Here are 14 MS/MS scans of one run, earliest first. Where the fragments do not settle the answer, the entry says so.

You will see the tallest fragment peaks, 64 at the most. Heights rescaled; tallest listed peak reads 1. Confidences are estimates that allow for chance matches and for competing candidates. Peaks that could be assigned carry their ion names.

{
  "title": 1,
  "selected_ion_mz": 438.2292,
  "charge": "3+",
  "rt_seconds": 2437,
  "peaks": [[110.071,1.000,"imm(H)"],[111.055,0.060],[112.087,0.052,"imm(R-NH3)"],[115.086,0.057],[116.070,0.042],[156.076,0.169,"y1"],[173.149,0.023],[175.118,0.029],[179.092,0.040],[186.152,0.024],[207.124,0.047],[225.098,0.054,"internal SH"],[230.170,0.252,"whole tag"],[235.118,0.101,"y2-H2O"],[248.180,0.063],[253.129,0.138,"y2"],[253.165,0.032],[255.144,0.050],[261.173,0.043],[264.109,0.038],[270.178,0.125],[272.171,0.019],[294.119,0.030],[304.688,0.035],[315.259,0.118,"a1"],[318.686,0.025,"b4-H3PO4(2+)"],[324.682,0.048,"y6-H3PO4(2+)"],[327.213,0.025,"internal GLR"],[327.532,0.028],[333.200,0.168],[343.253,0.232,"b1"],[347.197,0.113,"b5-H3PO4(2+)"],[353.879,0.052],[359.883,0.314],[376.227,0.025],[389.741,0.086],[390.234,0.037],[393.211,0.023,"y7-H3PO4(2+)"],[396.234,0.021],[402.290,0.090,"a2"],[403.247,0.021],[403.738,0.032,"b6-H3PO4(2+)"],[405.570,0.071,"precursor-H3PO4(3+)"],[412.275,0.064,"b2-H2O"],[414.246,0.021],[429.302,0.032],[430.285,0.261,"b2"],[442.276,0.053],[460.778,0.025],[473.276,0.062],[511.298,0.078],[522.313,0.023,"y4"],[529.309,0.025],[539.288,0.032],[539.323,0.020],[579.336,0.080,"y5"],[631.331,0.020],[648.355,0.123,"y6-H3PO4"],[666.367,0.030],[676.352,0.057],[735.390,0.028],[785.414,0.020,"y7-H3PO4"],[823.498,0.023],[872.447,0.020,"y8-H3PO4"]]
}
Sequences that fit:
* (tmt)-LSHS(ph)GLRPH (confidence 99%)
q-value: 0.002
Taxon: Homo sapiens
Neutral mass: 1311.666 Da
Peptide ends: one end was not made by the enzyme

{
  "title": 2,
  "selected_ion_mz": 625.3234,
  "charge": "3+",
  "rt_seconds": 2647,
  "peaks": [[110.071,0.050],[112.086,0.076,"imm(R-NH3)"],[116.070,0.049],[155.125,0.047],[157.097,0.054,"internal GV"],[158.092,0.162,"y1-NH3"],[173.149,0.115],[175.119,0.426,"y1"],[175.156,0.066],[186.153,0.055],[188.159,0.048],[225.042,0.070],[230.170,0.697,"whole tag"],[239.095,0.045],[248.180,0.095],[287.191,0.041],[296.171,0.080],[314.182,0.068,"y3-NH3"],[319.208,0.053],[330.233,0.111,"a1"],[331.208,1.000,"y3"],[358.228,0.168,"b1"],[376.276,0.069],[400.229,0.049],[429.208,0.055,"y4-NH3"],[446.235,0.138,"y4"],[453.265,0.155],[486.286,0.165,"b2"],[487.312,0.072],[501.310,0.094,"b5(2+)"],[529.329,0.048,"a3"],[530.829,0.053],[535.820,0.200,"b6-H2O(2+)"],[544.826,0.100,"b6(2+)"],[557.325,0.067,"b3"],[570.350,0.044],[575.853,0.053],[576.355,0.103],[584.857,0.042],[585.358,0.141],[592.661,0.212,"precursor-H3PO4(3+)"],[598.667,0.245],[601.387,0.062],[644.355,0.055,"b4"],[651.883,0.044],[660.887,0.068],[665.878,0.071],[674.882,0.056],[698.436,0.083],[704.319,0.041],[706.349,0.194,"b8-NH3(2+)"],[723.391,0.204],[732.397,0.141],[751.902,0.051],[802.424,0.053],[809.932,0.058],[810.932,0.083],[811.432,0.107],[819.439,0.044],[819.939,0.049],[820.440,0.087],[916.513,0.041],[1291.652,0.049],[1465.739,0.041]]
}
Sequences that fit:
* (tmt)-QQASK(tmt)SPY(ph)N(deam)GVR (confidence 80%)
* none of these (confidence 20%)
Neutral mass: 1872.948 Da

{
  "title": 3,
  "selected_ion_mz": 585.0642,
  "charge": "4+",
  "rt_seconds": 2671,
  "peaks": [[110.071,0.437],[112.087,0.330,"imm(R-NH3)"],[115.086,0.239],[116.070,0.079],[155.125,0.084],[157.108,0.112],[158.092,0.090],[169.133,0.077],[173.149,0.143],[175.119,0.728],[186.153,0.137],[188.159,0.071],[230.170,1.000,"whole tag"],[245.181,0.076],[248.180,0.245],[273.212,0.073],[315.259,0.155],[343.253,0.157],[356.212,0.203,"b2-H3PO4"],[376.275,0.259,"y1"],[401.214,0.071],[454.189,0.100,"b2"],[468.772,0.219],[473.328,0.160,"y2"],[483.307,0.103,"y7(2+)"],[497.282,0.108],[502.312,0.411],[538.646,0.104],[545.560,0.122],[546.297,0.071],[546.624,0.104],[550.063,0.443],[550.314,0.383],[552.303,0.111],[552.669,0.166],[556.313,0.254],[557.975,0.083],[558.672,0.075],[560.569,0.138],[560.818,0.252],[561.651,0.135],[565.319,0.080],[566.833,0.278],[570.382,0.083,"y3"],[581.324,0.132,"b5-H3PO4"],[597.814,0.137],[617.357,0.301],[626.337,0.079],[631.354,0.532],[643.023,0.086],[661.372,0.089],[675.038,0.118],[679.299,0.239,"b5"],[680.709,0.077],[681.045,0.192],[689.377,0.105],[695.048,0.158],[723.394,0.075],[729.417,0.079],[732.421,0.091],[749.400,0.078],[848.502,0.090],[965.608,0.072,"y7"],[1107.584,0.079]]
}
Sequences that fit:
* (tmt)-GS(ph)PAGPPPSQGQPAARPPK(tmt) at M+2 (confidence 80%)
* none of these (confidence 20%)
Neutral mass: 2336.228 Da (M+2 peak)

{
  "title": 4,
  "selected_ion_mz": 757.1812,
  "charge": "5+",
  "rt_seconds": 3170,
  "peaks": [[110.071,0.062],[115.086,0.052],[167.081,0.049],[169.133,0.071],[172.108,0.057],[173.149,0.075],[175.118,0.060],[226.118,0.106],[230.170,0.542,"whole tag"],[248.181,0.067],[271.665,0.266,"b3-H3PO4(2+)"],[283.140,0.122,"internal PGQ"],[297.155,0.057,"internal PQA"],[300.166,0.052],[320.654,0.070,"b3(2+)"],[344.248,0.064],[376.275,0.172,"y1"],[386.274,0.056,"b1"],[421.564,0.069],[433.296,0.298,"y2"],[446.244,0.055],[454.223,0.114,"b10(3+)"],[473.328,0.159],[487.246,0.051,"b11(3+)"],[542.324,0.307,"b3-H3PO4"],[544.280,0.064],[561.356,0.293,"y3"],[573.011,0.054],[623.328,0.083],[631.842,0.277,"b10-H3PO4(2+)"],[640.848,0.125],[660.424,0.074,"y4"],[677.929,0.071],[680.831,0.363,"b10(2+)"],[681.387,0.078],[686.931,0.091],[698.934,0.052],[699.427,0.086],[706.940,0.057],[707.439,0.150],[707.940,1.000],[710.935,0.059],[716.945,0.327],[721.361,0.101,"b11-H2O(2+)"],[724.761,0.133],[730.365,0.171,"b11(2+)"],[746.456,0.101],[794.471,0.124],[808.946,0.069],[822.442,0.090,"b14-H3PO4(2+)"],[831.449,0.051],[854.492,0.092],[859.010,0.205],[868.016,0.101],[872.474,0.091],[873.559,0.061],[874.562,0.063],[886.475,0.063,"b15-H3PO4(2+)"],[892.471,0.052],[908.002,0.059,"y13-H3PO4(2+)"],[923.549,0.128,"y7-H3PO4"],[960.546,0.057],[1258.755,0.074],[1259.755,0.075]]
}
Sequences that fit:
* (tmt)-RSS(ph)PSARPPDVPGQQPQAAK(tmt)S(ph)PS(ph)PVQGK(tmt) (confidence 75%)
* (tmt)-RS(ph)SPSARPPDVPGQQPQAAK(tmt)S(ph)PS(ph)PVQGK(tmt) (confidence 10%)
The fragments leave the site open.
Taxon: Homo sapiens
Neutral mass: 3780.870 Da

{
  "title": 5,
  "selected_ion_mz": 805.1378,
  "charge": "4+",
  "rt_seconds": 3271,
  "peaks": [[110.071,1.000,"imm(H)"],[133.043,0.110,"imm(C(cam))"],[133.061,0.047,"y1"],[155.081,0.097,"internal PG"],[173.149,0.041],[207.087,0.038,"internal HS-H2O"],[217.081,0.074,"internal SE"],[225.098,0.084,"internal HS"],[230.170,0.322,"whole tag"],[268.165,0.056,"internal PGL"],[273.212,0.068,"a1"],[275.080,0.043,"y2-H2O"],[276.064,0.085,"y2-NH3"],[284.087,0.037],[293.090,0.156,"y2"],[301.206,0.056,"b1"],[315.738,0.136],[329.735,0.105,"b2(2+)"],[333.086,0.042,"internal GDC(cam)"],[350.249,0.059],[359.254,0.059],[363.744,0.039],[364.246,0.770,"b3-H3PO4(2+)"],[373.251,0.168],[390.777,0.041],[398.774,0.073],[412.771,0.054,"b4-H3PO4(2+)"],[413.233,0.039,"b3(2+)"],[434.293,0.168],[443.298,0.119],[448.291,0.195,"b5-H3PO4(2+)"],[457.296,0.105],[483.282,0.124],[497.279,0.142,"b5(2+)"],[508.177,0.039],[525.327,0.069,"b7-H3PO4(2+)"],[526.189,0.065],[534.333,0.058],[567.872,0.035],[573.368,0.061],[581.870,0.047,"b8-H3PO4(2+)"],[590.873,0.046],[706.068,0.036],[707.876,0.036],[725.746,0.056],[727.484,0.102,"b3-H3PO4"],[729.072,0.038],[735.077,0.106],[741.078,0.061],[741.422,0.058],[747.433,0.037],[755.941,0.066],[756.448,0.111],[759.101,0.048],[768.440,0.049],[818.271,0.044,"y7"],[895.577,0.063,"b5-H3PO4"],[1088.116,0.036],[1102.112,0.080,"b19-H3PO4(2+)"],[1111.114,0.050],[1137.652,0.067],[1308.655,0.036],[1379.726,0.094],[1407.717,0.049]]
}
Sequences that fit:
* (tmt)-AK(tmt)S(ph)PAPGLASGDRPPSVSSVHSEGDC(cam)N (confidence 90%)
Taxon: Homo sapiens
Neutral mass: 3216.522 Da
Peptide ends: one end was not made by the enzyme

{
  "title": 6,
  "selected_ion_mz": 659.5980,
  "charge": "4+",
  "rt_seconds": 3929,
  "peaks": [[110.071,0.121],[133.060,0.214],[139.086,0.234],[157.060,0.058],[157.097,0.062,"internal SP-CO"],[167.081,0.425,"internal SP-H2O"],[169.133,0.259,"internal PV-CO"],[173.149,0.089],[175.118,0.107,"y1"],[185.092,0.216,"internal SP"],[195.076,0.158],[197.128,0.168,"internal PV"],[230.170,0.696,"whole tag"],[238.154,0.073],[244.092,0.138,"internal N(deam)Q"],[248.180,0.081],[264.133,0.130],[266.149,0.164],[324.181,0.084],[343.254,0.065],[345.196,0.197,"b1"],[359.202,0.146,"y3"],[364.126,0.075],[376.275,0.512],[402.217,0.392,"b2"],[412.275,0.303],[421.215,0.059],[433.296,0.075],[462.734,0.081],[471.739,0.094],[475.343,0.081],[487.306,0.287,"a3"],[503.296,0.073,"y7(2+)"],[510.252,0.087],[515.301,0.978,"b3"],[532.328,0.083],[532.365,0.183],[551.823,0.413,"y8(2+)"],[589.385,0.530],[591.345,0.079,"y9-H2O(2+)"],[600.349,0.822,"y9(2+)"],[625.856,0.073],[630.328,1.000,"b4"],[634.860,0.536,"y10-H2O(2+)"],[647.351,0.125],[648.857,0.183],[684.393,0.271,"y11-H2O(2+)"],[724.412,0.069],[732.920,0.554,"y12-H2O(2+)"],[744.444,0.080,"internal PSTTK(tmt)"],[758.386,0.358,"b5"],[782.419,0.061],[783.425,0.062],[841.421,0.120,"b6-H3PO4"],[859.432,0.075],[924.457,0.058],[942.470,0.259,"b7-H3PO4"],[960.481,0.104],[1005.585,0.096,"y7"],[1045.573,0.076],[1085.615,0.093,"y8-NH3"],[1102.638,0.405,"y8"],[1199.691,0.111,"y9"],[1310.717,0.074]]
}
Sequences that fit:
* (tmt)-DGLN(deam)QT(ph)TIPVSPPSTTK(tmt)PSR (confidence 90%)
Taxon: Homo sapiens
Neutral mass: 2634.363 Da

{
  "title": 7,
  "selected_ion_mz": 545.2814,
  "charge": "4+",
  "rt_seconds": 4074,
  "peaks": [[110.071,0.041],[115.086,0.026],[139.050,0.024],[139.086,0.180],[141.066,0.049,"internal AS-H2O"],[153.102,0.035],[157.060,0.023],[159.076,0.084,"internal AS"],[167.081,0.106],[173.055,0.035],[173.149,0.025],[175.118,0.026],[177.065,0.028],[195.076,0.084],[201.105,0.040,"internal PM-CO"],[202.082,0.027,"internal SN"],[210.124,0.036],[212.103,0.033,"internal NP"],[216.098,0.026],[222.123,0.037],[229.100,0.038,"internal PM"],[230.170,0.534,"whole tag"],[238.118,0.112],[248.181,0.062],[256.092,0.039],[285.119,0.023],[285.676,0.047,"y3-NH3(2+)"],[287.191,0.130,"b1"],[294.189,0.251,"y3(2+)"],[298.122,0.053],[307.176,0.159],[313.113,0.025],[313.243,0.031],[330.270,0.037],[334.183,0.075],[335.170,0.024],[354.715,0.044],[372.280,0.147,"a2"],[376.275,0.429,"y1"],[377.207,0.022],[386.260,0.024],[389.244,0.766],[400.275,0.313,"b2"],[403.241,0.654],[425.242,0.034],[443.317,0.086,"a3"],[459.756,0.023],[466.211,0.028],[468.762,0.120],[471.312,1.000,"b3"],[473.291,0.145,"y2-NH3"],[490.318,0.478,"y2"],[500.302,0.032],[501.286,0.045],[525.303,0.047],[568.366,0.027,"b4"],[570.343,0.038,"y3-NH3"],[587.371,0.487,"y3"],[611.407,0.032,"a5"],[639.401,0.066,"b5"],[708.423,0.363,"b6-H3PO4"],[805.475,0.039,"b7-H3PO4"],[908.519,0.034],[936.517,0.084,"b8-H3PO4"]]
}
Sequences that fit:
* (tmt)-GIAPAS(ph)PMLGNASNPNK(tmt) at M+1 (confidence 95%)
Taxon: Homo sapiens
Neutral mass: 2177.096 Da (M+1 peak)

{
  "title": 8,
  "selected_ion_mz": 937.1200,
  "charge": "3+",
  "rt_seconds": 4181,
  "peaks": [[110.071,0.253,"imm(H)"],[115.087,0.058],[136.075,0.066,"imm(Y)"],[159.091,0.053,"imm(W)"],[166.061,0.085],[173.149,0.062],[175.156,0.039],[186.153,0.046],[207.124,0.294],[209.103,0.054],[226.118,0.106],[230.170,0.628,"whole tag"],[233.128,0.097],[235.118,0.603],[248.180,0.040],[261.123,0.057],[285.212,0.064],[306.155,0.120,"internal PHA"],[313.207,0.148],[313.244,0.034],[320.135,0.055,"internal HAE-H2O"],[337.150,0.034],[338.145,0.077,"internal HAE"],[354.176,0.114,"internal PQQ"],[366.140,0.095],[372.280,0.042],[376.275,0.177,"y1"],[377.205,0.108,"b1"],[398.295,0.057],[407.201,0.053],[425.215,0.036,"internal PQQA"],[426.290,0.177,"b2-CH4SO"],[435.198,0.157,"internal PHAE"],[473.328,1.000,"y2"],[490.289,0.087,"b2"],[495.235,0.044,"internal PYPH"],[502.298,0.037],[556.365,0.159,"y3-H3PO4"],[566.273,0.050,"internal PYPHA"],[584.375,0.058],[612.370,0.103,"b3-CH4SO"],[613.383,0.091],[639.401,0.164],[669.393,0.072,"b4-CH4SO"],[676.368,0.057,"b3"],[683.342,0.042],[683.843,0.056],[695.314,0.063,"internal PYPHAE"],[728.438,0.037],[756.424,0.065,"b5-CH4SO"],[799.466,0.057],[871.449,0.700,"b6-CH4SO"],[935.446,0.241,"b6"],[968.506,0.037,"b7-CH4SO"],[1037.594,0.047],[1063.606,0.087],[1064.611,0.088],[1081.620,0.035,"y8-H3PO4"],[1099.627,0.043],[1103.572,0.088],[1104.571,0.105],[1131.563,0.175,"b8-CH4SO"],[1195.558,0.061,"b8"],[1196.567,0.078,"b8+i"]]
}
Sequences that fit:
* (tmt)-M(ox)LWGSDPYPHAEPQQATT(ph)PK(tmt) at M+1 (confidence 90%)
Taxon: Homo sapiens
Neutral mass: 2808.338 Da (M+1 peak)

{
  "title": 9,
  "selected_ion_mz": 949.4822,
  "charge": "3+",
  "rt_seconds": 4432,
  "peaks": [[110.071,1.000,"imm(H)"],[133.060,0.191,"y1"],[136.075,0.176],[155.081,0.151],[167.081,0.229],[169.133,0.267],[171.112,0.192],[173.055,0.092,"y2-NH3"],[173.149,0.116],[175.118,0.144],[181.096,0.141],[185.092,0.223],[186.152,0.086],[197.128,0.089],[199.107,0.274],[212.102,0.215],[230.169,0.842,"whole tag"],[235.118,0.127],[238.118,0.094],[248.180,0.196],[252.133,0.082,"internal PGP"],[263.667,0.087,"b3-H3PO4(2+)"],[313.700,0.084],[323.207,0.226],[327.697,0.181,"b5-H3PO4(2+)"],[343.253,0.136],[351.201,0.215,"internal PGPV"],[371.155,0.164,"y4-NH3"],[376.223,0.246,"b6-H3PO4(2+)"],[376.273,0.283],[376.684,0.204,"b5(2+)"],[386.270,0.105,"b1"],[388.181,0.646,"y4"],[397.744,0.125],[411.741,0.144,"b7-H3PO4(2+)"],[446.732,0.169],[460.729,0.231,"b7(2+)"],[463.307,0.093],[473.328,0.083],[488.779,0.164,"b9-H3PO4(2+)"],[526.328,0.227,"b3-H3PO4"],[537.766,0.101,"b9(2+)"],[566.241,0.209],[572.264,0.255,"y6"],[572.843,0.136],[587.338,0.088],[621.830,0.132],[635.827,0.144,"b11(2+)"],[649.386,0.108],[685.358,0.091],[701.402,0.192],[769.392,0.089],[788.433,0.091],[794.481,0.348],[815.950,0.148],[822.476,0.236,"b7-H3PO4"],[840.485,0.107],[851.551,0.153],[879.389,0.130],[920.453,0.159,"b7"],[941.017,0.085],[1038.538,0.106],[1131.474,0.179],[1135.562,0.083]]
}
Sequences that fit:
* (tmt)-RAS(ph)AGPAPGPVVTAEGLHPSLPSPTGN (confidence 90%)
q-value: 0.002
Taxon: Homo sapiens
Neutral mass: 2845.425 Da
Peptide ends: one end was not made by the enzyme

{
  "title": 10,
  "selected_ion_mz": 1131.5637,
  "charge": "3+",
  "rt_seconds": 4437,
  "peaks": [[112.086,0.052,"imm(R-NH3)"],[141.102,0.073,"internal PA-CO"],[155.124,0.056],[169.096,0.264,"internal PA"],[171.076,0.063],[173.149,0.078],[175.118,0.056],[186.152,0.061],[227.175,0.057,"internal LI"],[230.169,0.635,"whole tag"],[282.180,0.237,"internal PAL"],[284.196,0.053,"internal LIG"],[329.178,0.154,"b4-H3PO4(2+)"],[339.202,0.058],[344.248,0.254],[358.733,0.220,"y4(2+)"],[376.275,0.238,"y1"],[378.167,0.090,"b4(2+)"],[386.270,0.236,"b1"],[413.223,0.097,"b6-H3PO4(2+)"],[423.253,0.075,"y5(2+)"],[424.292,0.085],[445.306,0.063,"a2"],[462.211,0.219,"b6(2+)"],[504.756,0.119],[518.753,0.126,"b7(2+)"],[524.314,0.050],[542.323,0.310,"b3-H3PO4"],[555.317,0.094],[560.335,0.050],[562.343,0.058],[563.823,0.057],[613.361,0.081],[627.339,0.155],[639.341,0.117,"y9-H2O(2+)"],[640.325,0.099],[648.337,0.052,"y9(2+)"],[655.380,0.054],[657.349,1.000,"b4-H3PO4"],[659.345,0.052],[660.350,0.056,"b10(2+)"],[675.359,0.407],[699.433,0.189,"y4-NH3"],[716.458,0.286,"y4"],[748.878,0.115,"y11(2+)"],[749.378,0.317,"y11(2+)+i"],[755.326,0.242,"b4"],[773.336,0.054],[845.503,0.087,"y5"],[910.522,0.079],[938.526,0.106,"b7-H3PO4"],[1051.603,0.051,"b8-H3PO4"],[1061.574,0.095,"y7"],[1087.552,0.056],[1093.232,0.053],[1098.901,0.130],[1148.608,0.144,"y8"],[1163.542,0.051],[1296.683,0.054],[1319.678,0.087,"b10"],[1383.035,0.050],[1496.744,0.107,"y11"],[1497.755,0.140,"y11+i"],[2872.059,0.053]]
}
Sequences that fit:
* (tmt)-RSS(ph)DPALIGLSTSVSDSNFSSEEPSRK(tmt) at M+1 (confidence 55%)
* (tmt)-RS(ph)SDPALIGLSTSVSDSNFSSEEPSRK(tmt) at M+1 (confidence 40%)
The fragments leave the site open.
Taxon: Homo sapiens
Neutral mass: 3391.669 Da (M+1 peak)

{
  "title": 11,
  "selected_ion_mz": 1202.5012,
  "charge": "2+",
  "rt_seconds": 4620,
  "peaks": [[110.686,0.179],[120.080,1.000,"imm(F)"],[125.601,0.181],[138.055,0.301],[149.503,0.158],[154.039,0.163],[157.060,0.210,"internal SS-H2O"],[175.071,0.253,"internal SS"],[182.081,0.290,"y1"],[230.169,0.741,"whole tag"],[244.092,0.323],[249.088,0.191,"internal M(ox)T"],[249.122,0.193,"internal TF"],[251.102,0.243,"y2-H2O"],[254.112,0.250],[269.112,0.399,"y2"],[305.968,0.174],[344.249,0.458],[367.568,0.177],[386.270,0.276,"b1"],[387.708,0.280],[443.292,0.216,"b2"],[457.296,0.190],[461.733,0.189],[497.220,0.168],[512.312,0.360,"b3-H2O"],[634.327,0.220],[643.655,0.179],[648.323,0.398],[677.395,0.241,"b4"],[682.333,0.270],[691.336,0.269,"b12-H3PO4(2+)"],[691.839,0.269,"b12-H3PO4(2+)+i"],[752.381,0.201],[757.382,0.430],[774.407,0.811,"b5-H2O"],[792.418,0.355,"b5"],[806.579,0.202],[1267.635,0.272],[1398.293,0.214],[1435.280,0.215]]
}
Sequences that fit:
* (tmt)-RGSFDATGSGFS(ph)M(ox)TFSSSSY (confidence 50%)
* (tmt)-RGSFDATGS(ph)GFSM(ox)TFSSSSY (confidence 10%)
* (tmt)-RGSFDATGSGFSM(ox)TFS(ph)SSSY (confidence 5%)
* (tmt)-RGSFDATGSGFSM(ox)TFSSS(ph)SY (confidence 5%)
* none of these (confidence 30%)
The fragments leave the site open.
Neutral mass: 2402.988 Da

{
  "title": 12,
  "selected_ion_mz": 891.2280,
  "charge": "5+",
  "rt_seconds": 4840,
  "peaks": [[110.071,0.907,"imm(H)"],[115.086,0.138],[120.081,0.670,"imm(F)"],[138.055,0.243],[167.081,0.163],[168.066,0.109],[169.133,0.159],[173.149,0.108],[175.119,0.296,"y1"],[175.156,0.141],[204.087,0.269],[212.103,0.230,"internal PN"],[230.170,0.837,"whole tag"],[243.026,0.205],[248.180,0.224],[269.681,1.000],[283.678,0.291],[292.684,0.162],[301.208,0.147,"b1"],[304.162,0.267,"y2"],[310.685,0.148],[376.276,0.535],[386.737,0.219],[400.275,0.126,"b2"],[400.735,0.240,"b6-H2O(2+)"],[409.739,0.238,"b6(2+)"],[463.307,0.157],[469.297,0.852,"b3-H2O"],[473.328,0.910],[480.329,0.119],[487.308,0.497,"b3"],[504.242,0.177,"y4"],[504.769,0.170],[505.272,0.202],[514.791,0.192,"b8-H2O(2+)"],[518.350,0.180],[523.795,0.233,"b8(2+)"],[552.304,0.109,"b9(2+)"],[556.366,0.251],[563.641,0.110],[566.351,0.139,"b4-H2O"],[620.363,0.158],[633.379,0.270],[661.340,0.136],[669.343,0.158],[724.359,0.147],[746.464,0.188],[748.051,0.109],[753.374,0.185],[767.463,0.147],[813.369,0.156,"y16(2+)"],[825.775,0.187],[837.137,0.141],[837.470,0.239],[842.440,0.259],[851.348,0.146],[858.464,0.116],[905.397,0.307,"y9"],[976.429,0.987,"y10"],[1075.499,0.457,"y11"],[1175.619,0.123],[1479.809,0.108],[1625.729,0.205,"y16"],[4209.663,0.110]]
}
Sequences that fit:
* (tmt)-AVSPPHLDGPPS(ph)PRS(ph)PVIGSEVFLPNSN(deam)HVASGAGEAEER at M+1 (confidence 40%)
* (tmt)-AVSPPHLDGPPS(ph)PRS(ph)PVIGSEVFLPN(deam)SNHVASGAGEAEER at M+1 (confidence 25%)
* (tmt)-AVSPPHLDGPPS(ph)PRS(ph)PVIGSEVFLPNSNHVASGAGEAEER at M+2 (confidence 5%)
* (tmt)-AVSPPHLDGPPSPRS(ph)PVIGSEVFLPNS(ph)NHVASGAGEAEER at M+2 (confidence 5%)
* none of these (confidence 25%)
Neutral mass: 4451.104 Da (M+1 peak)

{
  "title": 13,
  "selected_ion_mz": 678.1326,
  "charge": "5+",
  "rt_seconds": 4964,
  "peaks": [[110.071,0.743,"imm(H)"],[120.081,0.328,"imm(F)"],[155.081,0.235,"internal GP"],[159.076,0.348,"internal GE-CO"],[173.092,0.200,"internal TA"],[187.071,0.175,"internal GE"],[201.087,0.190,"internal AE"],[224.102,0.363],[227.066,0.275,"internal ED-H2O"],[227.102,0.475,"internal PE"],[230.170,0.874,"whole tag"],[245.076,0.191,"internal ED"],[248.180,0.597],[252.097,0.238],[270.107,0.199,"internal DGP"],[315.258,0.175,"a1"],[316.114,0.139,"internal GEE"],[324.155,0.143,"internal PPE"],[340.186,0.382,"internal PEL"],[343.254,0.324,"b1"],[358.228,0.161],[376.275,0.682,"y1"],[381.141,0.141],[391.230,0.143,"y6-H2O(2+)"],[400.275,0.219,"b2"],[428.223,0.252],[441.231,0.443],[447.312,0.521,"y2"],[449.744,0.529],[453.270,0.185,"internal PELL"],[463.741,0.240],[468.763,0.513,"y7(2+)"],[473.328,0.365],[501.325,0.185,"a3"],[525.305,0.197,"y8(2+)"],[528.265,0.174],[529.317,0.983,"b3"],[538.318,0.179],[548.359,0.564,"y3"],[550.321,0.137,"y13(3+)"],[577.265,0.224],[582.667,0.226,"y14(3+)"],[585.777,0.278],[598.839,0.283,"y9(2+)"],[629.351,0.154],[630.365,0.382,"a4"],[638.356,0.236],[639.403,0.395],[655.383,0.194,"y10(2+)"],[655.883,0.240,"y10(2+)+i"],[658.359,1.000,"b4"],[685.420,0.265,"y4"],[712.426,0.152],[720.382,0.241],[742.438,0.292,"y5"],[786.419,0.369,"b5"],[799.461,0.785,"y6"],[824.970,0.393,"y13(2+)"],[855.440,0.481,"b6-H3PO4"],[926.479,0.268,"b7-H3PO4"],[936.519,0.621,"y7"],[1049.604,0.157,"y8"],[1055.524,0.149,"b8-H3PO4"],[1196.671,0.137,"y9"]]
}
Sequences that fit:
* (tmt)-IGEEQS(ph)AEDAEDGPPELLFIHGGHTAK(tmt) at M+1 (confidence 99%)
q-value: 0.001
Taxon: Homo sapiens
Neutral mass: 3385.627 Da (M+1 peak)

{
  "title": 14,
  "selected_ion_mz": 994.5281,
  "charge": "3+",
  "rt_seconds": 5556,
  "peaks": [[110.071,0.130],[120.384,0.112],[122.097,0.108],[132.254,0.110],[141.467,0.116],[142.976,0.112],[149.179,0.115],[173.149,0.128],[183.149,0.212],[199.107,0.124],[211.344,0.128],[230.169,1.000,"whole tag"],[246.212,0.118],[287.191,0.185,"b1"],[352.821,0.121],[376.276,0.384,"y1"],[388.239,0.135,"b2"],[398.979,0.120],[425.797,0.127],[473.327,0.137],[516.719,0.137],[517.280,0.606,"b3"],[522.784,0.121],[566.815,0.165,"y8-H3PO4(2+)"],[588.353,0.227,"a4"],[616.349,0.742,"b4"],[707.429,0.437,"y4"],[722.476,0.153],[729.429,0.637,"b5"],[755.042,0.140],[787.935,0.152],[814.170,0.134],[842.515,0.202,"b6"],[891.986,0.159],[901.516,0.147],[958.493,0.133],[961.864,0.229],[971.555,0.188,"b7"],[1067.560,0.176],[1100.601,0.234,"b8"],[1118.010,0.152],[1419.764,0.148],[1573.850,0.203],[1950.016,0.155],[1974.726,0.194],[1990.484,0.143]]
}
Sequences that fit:
* (tmt)-GTEVLLEEPLPLETARES(ph)PSFK(tmt) at M+1 (confidence 90%)
* (tmt)-GTEVLLEEPLPLET(ph)ARESPSFK(tmt) at M+1 (confidence 10%)
The fragments leave the site open.
Taxon: Homo sapiens
Neutral mass: 2980.562 Da (M+1 peak)

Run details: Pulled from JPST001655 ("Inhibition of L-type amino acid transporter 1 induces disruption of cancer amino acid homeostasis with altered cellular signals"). The biological source of the sample is Homo sapiens. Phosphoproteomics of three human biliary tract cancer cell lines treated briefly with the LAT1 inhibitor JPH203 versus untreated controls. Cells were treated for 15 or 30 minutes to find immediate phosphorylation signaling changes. The sample: material: biliary tract cancer cells; strain: KKU-100; time: 15 min; extract: Fe(III)-IMAC phosphopeptide enrichment. The proteins had been digested by trypsin. The mass spectrometer used for acquisition was Q Exactive.